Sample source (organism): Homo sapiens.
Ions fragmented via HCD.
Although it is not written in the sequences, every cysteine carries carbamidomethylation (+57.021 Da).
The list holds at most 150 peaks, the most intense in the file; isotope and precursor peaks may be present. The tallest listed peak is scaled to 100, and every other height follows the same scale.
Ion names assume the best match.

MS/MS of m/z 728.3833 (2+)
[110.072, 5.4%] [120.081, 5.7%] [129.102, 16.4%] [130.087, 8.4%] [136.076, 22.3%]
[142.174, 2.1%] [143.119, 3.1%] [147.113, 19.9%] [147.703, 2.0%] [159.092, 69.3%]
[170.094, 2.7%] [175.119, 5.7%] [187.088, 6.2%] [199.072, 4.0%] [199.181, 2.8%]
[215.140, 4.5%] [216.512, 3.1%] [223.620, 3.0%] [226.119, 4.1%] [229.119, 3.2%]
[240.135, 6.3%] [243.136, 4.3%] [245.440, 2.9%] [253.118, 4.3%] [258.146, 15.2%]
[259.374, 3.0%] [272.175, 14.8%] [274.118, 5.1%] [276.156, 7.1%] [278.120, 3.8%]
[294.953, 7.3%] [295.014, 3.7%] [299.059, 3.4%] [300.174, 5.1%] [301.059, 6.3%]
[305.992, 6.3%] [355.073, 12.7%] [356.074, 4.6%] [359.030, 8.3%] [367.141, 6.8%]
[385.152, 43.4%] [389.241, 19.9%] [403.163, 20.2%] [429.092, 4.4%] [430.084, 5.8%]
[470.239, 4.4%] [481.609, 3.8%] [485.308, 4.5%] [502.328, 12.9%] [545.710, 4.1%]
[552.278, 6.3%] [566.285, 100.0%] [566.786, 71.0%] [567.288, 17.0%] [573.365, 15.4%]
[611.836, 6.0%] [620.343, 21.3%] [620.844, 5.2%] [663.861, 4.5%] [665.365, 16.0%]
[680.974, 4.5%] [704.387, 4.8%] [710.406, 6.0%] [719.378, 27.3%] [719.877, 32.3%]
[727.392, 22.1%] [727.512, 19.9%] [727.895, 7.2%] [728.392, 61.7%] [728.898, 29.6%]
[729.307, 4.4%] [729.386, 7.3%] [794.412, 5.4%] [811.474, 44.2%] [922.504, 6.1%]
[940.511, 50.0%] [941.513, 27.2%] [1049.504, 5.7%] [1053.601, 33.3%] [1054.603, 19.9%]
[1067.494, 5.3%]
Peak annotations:
- y(1) +K, 147.113
- y(2) +E, 276.156
- y(3) +L, 389.241
- y(4) +L, 502.328
- y(5) +A, 573.365
- y(7) +TH, 811.474
- y(8) +E, 940.511
- y(9) +L, 1053.601
- y(10)(2+) +W, 620.343
- y(11)(2+) +S, 663.861
- b(3) +ESW, 403.163
- y(1)-H2O, 129.102
- y(1)-NH3, 130.087
- y(2)-H2O, 258.146
- y(4)-NH3, 485.308
- y(8)-H2O, 922.504
- y(10)-NH3(2+), 611.836
- b(2)-H2O, 199.072
- b(3)-H2O, 385.152
- b(9)-H2O, 1049.504
- precursor-H2O(2+), 719.378
- precursor-NH3(2+), 719.877
- int(LE-CO), 215.140
- int(LE), 243.136
- int(WL-CO), 272.175
- int(SW), 274.118
- int(WL), 300.174
- Imm-H, 110.072
- Imm-W, 159.092
- y(10)(2+) M+1, 620.844
- y(8) M+1, 941.513
- y(9) M+1, 1054.603
Putative peptide: ESWLETHALLEK
ID confidence: near certain
Monoisotopic mass: 1454.7405 Da
Precursor error: +7.9 ppm
Matched intensity: 51%
Protein's organism: Homo sapiens
Residues whose order the peaks leave open: T6-H7